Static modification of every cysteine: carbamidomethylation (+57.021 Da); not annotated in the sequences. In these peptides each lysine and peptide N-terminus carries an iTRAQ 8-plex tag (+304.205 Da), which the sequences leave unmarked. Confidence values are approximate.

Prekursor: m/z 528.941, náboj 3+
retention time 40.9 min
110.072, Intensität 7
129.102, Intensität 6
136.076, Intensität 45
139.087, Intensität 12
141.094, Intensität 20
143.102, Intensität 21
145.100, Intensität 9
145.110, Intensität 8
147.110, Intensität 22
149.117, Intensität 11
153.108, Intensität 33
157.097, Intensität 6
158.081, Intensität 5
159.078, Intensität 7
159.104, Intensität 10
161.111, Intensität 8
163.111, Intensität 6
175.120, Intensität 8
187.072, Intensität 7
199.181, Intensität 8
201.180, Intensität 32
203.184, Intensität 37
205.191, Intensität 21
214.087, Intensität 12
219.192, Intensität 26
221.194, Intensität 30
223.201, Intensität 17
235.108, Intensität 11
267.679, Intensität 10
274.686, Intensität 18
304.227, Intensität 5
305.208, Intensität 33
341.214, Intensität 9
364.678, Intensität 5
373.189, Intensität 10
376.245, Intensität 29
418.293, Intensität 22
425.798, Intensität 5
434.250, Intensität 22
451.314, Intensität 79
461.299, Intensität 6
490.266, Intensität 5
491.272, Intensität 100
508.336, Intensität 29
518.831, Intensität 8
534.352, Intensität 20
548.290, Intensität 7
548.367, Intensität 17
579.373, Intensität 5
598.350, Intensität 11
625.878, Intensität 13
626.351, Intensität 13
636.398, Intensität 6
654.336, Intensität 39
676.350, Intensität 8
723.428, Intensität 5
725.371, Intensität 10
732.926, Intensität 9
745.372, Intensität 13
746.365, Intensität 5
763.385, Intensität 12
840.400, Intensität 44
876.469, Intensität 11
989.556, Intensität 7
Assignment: ADYADFM[Oxidation]K
ID confidence: near certain
Modifications: oxidation on M7 | Calculated mass: 1583.8115 Da | Share of listed intensity explained: 37% | Bond coverage: 7 of 7 | Order not shown by the fragments: none
Fragment ions:
- 136.076: imm(Y)
- 305.208: whole tag
- 376.245: b1
- 451.314: y1
- 491.272: b2
- 534.352: y2-CH4SO
- 598.350: y2
- 654.336: b3
- 725.371: b4
- 840.400: b5

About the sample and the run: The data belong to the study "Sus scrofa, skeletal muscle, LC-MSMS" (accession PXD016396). In terms of species, the sample is from Sus scrofa domesticus. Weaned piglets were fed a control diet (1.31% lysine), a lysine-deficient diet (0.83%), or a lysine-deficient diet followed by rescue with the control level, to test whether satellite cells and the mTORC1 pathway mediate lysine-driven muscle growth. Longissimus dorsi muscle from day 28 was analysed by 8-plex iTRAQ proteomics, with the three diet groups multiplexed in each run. Digestion was done with trypsin. The peptide ions were fragmented by HCD; the mass spectrometer was Orbitrap Fusion.